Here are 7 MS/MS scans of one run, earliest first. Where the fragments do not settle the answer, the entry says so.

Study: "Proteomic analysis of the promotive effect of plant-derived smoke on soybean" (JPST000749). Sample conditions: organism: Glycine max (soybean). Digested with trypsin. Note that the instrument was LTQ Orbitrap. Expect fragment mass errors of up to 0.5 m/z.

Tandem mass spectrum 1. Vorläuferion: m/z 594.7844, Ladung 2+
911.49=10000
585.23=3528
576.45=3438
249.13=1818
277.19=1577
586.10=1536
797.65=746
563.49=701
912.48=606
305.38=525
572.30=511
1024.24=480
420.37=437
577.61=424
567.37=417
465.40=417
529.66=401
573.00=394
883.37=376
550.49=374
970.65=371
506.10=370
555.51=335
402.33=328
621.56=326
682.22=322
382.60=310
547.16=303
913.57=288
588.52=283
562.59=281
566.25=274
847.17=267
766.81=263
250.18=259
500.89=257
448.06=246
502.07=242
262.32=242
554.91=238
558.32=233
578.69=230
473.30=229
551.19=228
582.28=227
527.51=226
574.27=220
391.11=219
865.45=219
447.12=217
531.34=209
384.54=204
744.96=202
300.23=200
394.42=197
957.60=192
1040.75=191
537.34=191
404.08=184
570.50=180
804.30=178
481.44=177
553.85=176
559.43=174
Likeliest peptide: YINDDYVSAK as its M+1 isotope
Estimated confidence: 0.99
Bond coverage: 4 of 9 | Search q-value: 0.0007 | Precursor neutral mass: 1187.554 Da (M+1 peak) | Order not shown by the fragments: Y1-I2, N3-D5, Y6-V7, A9-K10
Fragment ions: 305.38: y(3), 567.37: y(5), 911.49: y(8), 277.19: b(2), 883.37: b(7), 970.65: b(8), 865.45: b(7)-18, 249.13: a(2), 585.23: prec-18(2+), 912.48: y(8) iso1

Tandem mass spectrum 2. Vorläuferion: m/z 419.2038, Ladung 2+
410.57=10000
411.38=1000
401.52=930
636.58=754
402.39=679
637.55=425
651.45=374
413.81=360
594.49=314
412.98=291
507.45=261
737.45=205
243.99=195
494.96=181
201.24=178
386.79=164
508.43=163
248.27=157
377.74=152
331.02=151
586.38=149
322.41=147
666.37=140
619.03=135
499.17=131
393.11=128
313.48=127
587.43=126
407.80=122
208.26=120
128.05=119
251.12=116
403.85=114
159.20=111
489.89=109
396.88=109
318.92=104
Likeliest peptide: WGSNAFR
Estimated confidence: 0.70
Precursor neutral mass: 836.393 Da
Fragment ions: 507.45: y(4), 594.49: y(5), 651.45: y(6), 410.57: prec-18(2+)

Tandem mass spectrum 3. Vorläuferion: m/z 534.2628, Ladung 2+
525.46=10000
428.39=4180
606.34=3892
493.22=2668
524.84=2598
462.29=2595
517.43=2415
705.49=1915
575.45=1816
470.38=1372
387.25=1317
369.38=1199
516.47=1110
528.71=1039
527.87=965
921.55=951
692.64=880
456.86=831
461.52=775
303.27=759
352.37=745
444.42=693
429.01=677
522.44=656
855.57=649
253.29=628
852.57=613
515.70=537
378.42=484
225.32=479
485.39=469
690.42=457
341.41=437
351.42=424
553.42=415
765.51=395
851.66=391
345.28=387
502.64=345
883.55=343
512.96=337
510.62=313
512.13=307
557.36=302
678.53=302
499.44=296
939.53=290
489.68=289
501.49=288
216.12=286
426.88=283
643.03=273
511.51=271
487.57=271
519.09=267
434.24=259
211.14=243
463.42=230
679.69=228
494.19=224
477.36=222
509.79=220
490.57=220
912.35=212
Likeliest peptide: GASFVIDC(+57.02)AK
Estimated confidence: 0.99
Bond coverage: 7 of 9 | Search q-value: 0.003 | Precursor neutral mass: 1066.511 Da | Order not shown by the fragments: G1-A2, C8-A9
Fragment ions: 378.42: y(3), 493.22: y(4), 606.34: y(5), 705.49: y(6), 852.57: y(7), 939.53: y(8), 470.38: y(8)(2+), 216.12: b(3), 462.29: b(5), 575.45: b(6), 690.42: b(7), 921.55: b(9), 345.28: b(4)-18, 444.42: b(5)-18, 557.36: b(6)-18, 525.46: prec-18(2+), 463.42: b(5) iso1, 494.19: y(4) iso1

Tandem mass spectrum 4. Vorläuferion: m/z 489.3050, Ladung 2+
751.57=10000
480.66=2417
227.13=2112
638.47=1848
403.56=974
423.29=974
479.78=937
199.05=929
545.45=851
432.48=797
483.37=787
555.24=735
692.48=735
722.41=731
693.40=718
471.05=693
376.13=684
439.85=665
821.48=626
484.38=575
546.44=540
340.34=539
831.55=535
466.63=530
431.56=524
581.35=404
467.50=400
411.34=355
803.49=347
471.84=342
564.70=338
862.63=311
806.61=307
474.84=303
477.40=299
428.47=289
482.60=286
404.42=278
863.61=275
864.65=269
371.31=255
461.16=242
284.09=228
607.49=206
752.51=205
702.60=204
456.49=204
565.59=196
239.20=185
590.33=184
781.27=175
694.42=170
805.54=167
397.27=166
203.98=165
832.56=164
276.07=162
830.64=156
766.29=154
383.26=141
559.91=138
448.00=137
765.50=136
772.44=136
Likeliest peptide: LLIQSLYK
Estimated confidence: 0.40
Other possibilities: ILLGYSAIK (confidence 0.20)
Another sequence also explains some of the peaks.
Precursor neutral mass: 976.595 Da
Fragment ions (best match): 423.29: y(3), 638.47: y(5), 751.57: y(6), 227.13: b(2), 340.34: b(3), 831.55: b(7), 199.05: a(2), 480.66: prec-18(2+), 752.51: y(6) iso1, 832.56: b(7) iso1

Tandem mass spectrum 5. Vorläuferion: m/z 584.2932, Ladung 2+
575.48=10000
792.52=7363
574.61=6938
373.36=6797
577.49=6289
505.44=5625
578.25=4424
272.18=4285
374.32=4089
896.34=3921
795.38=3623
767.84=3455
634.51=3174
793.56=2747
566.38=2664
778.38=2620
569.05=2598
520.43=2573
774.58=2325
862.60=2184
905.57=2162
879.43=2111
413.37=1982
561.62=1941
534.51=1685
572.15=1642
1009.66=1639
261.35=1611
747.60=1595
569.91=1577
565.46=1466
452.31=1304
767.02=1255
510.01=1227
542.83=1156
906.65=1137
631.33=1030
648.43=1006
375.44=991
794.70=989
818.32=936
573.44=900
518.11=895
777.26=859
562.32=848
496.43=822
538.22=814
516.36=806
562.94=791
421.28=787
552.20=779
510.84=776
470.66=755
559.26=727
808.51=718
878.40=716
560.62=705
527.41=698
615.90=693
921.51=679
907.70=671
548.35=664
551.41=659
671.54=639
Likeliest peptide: SAFDLNFTPR
Estimated confidence: 0.99
Bond coverage: 7 of 9 | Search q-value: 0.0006 | Precursor neutral mass: 1166.572 Da | Order not shown by the fragments: S1-A2, P9-R10
Fragment ions: 272.18: y(2), 373.36: y(3), 520.43: y(4), 634.51: y(5), 747.60: y(6), 862.60: y(7), 1009.66: y(8), 505.44: y(8)(2+), 421.28: b(4), 534.51: b(5), 648.43: b(6), 795.38: b(7), 896.34: b(8), 516.36: b(5)-18, 631.33: b(6)-17, 778.38: b(7)-17, 878.40: b(8)-18, 879.43: b(8)-17, 575.48: prec-18(2+)

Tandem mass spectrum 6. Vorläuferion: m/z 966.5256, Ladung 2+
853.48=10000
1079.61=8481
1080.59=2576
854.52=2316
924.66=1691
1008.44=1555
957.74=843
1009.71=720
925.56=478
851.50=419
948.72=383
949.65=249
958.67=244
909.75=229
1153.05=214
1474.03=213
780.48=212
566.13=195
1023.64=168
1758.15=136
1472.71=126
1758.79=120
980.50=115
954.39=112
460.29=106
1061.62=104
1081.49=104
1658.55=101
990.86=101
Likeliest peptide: PLVIEEVEVAPPQAGEVR
Estimated confidence: 0.90
Bond coverage: 4 of 17 | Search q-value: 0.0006 | Precursor neutral mass: 1931.037 Da | Order not shown by the fragments: P1-V7, E8-V9, P11-A14, G15-R18
Fragment ions: 460.29: y(4), 853.48: y(8), 924.66: y(9), 780.48: b(7), 1008.44: b(9), 1079.61: b(10), 1061.62: b(10)-18, 957.74: prec-18(2+), 854.52: y(8) iso1, 925.56: y(9) iso1, 1080.59: b(10) iso1

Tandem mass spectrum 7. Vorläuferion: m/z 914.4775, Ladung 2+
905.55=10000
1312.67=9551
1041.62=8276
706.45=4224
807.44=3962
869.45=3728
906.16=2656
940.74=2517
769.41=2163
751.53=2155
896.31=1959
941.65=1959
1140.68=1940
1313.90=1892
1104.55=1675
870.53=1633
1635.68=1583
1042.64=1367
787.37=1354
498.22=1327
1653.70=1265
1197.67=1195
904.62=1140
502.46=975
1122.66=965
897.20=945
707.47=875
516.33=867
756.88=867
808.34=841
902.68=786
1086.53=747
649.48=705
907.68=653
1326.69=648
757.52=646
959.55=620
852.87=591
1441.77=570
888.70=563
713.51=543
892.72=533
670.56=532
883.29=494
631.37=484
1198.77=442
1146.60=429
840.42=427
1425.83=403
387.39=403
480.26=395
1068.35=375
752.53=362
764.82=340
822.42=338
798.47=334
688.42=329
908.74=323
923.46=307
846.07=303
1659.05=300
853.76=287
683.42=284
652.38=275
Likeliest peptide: TLTSLN(+0.98)GVTAYGFDLVR
Estimated confidence: 0.99
Bond coverage: 13 of 16 | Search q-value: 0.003 | Precursor neutral mass: 1826.940 Da | Order not shown by the fragments: T1-L2, L15-R17
Fragment ions: 387.39: y(3), 502.46: y(4), 649.48: y(5), 706.45: y(6), 869.45: y(7), 940.74: y(8), 1041.62: y(9), 1140.68: y(10), 1197.67: y(11), 1312.67: y(12), 1425.83: y(13), 713.51: y(13)(2+), 756.88: y(14)(2+), 807.44: y(15)(2+), 516.33: b(5), 787.37: b(8), 959.55: b(10), 1122.66: b(11), 1326.69: b(13), 1441.77: b(14), 923.46: y(8)-17, 798.47: y(15)-18(2+), 498.22: b(5)-18, 769.41: b(8)-18, 1104.55: b(11)-18, 905.55: prec-18(2+), 707.47: y(6) iso1, 1042.64: y(9) iso1, 1198.77: y(11) iso1